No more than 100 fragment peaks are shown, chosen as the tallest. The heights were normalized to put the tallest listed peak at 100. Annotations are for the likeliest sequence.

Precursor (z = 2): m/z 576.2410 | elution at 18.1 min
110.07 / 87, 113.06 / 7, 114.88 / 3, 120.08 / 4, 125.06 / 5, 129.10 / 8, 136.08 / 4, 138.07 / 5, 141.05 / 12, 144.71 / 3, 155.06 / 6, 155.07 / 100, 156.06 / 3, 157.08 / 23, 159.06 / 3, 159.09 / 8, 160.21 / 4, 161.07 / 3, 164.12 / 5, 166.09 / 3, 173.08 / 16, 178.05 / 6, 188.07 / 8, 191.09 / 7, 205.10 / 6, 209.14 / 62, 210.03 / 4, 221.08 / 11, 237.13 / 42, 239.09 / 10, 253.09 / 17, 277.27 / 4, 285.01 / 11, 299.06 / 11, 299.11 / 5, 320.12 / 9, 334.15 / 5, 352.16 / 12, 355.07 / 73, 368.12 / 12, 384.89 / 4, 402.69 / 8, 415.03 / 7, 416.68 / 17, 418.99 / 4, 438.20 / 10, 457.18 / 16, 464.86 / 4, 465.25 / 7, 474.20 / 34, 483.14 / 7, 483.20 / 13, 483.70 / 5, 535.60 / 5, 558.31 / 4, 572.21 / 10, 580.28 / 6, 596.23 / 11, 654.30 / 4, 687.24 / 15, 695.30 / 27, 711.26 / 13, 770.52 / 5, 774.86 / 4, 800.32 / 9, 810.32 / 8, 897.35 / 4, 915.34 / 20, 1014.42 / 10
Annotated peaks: y1 (205.10) | y2 (320.12) | y3 (457.18) | y4 (572.21) | y5 (687.24) | y6 (800.32) | y7 (915.34) | y8 (1014.42) | b2 (237.13) | b3 (352.16) | b4 (465.25) | b5 (580.28) | b6 (695.30) | b7++ (416.68) | b8++ (474.20) | b3-H2O (334.15) | a2 (209.14) | internal DH (253.09) | internal N[Deamidated]DH (368.12) | imm H (110.07) | imm W (159.09)
Possible identities:
1. HVDIN[Deamidated]DHDW [near certain]
Modified residues: deamidation on N5
Chemical formula: C50H66N14O18
Calculated monoisotopic mass: 1150.4680 Da
Precursor mass error: -0.4 ppm
Share of listed intensity explained: 47%
Bond coverage: 8 of 8
Species: Homo sapiens
Precursor neutral mass: 1150.467 Da

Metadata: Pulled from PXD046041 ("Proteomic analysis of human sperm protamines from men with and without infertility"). organism=Homo sapiens. Sample conditions: material: sperm; extract: acid-extracted protamines, gel bands of protamine 1 and 2. Digestion enzyme: chymotrypsin. MS/MS acquired on Orbitrap Fusion Lumos.